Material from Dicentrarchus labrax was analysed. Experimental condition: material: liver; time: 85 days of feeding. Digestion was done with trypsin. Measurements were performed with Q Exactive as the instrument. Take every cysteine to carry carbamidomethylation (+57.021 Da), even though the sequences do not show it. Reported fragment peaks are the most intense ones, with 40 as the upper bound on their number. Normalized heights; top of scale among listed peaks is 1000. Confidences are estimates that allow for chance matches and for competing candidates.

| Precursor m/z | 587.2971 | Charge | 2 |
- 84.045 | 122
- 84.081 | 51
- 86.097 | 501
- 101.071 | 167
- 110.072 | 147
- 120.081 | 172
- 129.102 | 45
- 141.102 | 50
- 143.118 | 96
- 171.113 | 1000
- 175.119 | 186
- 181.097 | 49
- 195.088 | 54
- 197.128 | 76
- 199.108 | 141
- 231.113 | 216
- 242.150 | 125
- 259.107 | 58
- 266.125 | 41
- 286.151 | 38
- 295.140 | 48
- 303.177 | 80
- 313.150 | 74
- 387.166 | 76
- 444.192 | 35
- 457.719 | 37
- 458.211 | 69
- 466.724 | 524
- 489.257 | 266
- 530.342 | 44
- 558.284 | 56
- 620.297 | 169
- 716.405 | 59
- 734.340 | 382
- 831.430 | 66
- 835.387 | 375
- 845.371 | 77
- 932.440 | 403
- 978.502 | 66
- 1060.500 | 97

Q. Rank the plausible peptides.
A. LGAPTNMWQR
Confidence: 0.99

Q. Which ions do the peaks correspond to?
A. {"imm(Q-NH3)": 84.045, "imm(L/I)": 86.097, "imm(Q)": 101.071, "a(2)": 143.118, "b(2)": 171.113, "y(1)": 175.119, "int PT-H2O": 181.097, "int PT": 199.108, "b(3)": 242.150, "y(2)-NH3": 286.151, "int PTN-H2O": 295.140, "y(2)": 303.177, "int PTN": 313.150, "int PTNM": 444.192, "y(7)-H2O^2": 457.719, "y(7)-NH3^2": 458.211, "y(7)^2": 466.724, "y(3)": 489.257, "y(4)": 620.297, "y(5)": 734.340, "y(6)": 835.387, "y(7)": 932.440, "y(9)": 1060.500}

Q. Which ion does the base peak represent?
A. m/z 171.113 is b(2): the first 2 residues (LG), charge 1+.

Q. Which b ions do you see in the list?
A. b2 and b3.

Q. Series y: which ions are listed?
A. y1, y2, y3, y4, y5, y6, y7 and y9.

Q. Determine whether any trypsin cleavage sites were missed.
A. None present.